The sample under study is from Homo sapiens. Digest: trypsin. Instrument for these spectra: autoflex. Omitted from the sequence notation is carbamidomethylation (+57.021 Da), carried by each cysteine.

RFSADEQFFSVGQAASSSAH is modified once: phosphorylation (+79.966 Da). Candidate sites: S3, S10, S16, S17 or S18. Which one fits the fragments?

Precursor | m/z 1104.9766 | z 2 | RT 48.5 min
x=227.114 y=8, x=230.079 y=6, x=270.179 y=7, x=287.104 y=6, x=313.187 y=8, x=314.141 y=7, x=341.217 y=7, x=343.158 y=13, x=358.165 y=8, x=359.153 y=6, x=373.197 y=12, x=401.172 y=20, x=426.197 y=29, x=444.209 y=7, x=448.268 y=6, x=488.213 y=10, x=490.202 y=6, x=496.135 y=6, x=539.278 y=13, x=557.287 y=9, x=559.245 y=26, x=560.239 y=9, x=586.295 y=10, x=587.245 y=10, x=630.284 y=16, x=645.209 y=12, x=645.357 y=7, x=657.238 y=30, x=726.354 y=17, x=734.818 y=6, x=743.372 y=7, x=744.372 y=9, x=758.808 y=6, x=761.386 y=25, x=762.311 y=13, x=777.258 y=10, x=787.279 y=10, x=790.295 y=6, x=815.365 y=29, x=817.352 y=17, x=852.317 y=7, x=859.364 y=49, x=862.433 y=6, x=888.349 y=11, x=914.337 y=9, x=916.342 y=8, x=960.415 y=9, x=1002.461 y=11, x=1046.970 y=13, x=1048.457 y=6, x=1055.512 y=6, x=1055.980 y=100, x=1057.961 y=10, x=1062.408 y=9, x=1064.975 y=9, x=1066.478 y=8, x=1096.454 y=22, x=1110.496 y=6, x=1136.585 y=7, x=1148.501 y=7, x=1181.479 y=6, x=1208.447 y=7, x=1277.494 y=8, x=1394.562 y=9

What is seen for b5 at 657.238 and b7 at 914.337 fits S3 and does not fit S10. Ion(s) y6 at 559.245, b5 at 657.238 and y9 at 815.365: match for S3, no match for S16. The ion evidence from y6 at 559.245, b5 at 657.238 and y9 at 815.365 matches a modified S3 and not a modification on S17. The modified site is S3, giving RFS(+79.97)ADEQFFSVGQAASSSAH.

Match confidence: very strong, 99%
Peaks accounted for: y2 (227.114), y3 (314.141), b3-H3PO4 (373.197), y4 (401.172), y5 (488.213), y6 (559.245), y7 (630.284), b5 (657.238), y9 (815.365), b14-NH3^2+ (817.352), b7 (914.337), prec-H3PO4^2+ (1055.980), prec-NH3^2+ (1096.454), b9-H3PO4 (1110.496), b10-H2O (1277.494), b11 (1394.562)